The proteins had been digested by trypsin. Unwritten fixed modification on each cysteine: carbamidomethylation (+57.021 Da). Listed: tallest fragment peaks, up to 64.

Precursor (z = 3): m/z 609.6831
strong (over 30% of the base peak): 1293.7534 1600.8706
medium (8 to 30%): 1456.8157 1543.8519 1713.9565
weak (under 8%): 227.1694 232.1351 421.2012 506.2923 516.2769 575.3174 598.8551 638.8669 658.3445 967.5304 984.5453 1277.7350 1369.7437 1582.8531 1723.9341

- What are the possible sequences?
  LIGSYPVIGIRPTIDGR - very strong, 99%

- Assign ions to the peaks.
  y15 1600.87; y12 1293.75; y14 1543.85; y16 1713.96; y13 1456.82; y2 232.14; y12-NH3²⁺ 638.87; y9 984.55; y15-H2O 1582.85; y11²⁺ 598.86; y9-NH3 967.53; b5-H2O 516.28; y6 658.34